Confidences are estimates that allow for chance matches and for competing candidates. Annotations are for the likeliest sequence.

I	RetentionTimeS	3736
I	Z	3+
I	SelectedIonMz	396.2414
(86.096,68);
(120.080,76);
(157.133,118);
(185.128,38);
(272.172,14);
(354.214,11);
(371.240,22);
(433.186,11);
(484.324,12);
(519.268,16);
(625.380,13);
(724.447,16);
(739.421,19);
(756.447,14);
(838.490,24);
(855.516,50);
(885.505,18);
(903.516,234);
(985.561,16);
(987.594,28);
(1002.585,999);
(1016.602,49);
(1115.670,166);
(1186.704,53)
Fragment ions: 371.24 -> y3 +PRV; 484.32 -> y4 +I; 855.52 -> y7 +NTR; 1002.59 -> y8 +F; 1115.67 -> y9 +L; 185.13 -> b2 +AL; 354.21 -> y3-NH3; 724.45 -> y6-NH3; 838.49 -> y7-NH3; 985.56 -> y8-NH3; 157.13 -> a2; 1186.70 -> precursor; 519.27 -> internal FNTR; 86.10 -> immonium L/I; 120.08 -> immonium F
Call: ALFNTRIPRV, firm, 99%
Modifications: none
Elemental formula: C54H91N17O13
Monoisotopic mass: 1185.6982 Da
Error: +3.5 ppm
Matched intensity: 81%
Organism: Homo sapiens

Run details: Sampled organism(s): Homo sapiens. Digestion: none; peptides measured without protease treatment. Tandem mass spectra were obtained on Orbitrap Fusion.